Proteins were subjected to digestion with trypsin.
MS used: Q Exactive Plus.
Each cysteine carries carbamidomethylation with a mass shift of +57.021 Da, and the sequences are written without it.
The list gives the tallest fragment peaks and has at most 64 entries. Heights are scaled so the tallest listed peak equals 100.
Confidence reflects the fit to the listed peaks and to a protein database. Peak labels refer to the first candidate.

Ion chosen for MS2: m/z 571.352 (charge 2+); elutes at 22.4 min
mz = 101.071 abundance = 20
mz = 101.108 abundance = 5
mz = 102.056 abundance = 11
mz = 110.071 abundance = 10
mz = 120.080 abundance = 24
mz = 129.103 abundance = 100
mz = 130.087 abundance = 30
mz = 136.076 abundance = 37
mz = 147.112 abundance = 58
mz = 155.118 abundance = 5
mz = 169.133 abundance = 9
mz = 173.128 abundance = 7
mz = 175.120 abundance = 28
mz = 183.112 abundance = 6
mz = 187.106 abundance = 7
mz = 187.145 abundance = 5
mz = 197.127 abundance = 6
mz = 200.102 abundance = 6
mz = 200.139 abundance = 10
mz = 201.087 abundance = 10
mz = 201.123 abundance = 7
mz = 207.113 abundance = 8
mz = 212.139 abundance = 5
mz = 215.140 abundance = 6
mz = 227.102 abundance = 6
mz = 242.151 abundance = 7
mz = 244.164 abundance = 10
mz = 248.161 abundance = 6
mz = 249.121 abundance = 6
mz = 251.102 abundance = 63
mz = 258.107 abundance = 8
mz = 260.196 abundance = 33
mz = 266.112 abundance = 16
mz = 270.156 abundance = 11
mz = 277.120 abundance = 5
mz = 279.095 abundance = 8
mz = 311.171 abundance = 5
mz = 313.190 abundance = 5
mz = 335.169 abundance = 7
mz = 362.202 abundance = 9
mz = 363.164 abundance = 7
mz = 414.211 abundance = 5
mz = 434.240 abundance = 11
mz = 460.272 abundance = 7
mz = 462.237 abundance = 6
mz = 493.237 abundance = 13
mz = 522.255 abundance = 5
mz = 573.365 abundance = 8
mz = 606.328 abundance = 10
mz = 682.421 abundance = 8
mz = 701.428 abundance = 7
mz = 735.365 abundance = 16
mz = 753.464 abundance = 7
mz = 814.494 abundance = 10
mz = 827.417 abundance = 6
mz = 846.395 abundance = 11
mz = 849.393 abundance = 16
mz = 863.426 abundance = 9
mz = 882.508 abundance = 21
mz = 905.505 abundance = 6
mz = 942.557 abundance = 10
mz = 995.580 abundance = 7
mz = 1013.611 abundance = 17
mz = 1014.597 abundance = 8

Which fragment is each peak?
147.112	y1
260.196	y2
460.272	y4
573.365	y5
701.428	y6
814.494	y7
942.557	y8
1013.611	y9
200.139	b2
682.421	b6
753.464	b7
882.508	b8
995.580	b9
129.103	y1-H2O
130.087	y1-NH3
183.112	b2-NH3
311.171	b3-NH3
101.108	a1
101.071	immonium Q
102.056	immonium E

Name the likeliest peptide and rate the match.
1) KAQLQLAEIK (99%)

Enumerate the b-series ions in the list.
b2, b6, b7, b8 and b9.

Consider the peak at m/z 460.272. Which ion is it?
m/z 460.272, ion y4, the last 4 residues (AEIK), charge 1+.